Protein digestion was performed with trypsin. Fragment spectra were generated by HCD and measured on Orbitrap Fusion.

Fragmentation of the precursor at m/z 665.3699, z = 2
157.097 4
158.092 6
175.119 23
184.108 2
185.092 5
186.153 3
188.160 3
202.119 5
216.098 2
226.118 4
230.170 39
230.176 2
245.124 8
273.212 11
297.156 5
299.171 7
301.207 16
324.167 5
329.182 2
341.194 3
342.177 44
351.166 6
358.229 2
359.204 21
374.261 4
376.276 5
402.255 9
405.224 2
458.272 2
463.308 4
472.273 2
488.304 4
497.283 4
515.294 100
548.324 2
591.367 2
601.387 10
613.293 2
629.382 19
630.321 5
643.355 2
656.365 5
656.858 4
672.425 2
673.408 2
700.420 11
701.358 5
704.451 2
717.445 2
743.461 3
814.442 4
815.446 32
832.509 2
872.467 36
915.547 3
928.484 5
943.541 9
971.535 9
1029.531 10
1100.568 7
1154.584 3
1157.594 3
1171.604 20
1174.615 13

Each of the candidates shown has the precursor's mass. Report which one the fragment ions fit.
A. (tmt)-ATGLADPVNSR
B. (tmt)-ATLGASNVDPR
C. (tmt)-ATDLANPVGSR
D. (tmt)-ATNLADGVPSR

D, which is (tmt)-ATNLADGVPSR. How many b and y ions match? 5 for A, 6 for B, 7 for C and 16 for D.

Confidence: 99%
Peaks accounted for: 157.10 is internal GV, 158.09 is y1-NH3, 175.12 is y1, 185.09 is internal PS, 216.10 is internal TN, 230.17 is cleaved tag, 245.12 is y2-NH3, 273.21 is a1, 299.17 is internal NLA, 301.21 is b1, 329.18 is internal TNL, 341.19 is y3-H2O, 342.18 is y3-NH3, 359.20 is y3, 374.26 is a2, 402.26 is b2, 458.27 is y4, 488.30 is a3, 497.28 is y5-H2O, 515.29 is y5, 601.39 is a4, 613.29 is y6-NH3, 629.38 is b4, 630.32 is y6, 656.37 is parent-H2O(2+), 656.86 is parent-NH3(2+), 672.43 is a5, 700.42 is b5, 701.36 is y7, 814.44 is y8, 815.45 is b6, 872.47 is b7, 928.48 is y9, 943.54 is a8, 971.54 is b8, 1029.53 is y10